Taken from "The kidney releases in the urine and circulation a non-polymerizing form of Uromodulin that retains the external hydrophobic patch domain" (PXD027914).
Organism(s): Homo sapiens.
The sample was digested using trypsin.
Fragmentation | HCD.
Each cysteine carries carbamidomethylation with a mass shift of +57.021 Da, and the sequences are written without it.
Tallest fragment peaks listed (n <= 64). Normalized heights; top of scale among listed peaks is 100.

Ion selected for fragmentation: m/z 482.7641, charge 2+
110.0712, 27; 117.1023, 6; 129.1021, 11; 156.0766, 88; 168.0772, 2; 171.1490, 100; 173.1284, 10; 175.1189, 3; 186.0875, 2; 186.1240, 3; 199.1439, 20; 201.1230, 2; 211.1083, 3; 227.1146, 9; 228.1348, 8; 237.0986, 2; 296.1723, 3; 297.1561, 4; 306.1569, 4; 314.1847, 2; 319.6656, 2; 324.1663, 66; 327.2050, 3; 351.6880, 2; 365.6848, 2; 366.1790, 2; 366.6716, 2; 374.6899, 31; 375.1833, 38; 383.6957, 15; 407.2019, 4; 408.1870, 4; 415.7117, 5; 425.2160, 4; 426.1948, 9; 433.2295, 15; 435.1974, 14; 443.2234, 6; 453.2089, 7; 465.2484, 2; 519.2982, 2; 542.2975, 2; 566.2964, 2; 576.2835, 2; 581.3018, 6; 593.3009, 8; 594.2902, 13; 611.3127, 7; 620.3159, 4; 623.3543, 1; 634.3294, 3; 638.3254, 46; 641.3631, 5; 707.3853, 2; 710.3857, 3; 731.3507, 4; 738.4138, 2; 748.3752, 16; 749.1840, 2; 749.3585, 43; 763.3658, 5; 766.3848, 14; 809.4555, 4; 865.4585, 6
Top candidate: VVQGKEPAH, probability 99%
Molecular formula: C42H69N13O13
Explained intensity: 82%
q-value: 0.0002
Neutral mass: 963.514 Da
Order not shown by the fragments: none
What each peak is:
immonium H	110.0712
y1	156.0766
a2	171.1490
QG internal	186.0875
GK internal	186.1240
b2	199.1439
y2	227.1146
VQ internal	228.1348
y3-H2O	306.1569
QGK internal	314.1847
y6²⁺	319.6656
y3	324.1663
b3	327.2050
y7-H2O²⁺	374.6899
y7-NH3²⁺	375.1833
y7²⁺	383.6957
y8²⁺	433.2295
y4-H2O	435.1974
QGKE internal	443.2234
y4	453.2089
y5	581.3018
y6-H2O	620.3159
b6-H2O	623.3543
y6	638.3254
b6	641.3631
b7	738.4138
y7-H2O	748.3752
y7-NH3	749.3585
y7	766.3848
b8	809.4555
y8	865.4585